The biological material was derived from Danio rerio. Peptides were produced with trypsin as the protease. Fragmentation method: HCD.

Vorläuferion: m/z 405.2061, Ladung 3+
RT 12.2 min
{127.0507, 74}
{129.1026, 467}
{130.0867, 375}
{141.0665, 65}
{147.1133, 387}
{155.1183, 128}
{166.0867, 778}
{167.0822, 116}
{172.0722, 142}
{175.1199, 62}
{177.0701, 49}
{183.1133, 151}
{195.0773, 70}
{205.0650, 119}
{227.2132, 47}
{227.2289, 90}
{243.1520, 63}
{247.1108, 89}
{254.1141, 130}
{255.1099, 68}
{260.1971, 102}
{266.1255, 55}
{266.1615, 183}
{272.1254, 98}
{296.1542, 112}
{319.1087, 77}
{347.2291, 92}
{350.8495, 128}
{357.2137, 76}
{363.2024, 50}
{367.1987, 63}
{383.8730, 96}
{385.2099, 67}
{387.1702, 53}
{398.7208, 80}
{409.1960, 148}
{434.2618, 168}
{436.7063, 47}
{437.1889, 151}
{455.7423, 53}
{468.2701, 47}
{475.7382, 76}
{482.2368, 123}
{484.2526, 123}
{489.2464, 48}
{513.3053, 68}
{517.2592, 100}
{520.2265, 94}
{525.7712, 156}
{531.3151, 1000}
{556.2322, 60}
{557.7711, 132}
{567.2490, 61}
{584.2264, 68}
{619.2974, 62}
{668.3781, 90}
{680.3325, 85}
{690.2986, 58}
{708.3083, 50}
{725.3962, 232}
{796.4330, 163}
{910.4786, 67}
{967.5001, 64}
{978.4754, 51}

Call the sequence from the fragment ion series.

Converting the precursor at m/z 405.2061 (3+) to neutral mass gives 1212.596 Da.

The y ions, taken from the C-terminus, build up from water plus a proton (19.018):
y1 147.1133: +128.0955 = K
y2 260.1971: +113.0838 = L/I
y3 347.2291: +87.0320 = S
y4 434.2618: +87.0327 = S
y5 531.3151: +97.0533 = P
y6 668.3781: +137.0630 = H
y7 725.3962: +57.0181 = G
y8 796.4330: +71.0368 = A
y9 910.4786: +114.0456 = N
y10 967.5001: +57.0215 = G
Intact peptide (MH+) less the final y ion: 246.10 = a mass that would fit M(+15.99) + V

Reading, N- to C-terminus: [246.10]GNAGHPSSLK (unresolved stretches are given as masses). Read L as L or I.

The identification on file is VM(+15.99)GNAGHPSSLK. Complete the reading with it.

- VM(+15.99): calculated 246.104, observed 246.10
Whole peptide: calculated 1212.592 Da, measured 1212.596.

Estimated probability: 99%
Fragment ions: 147.1133 [y_1] | 260.1971 [y_2] | 347.2291 [y_3] | 434.2618 [y_4] | 531.3151 [y_5] | 266.1615 [y_5^2+] | 668.3781 [y_6] | 725.3962 [y_7] | 363.2024 [y_7^2+] | 796.4330 [y_8] | 398.7208 [y_8^2+] | 910.4786 [y_9] | 455.7423 [y_9^2+] | 967.5001 [y_10] | 484.2526 [y_10^2+] | 557.7711 [y_11^2+] | 247.1108 [b_2] | 129.1026 [y_1-H2O] | 130.0867 [y_1-NH3] | 513.3053 [y_5-H2O] | 475.7382 [y_10-NH3^2+] | 525.7712 [y_11-CH4SO^2+] | 183.1133 [b_2-CH4SO] | 482.2368 [b_6-CH4SO] | 619.2974 [b_7-CH4SO] | 383.8730 [p-CH4SO^3+] | 172.0722 [internal GN] | 177.0701 [internal M(+15.99)G-CO] | 205.0650 [internal M(+15.99)G] | 254.1141 [internal PSS-H2O] | 266.1255 [internal AGH] | 272.1254 [internal PSS] | 319.1087 [internal M(+15.99)GN] | 385.2099 [internal PSSL]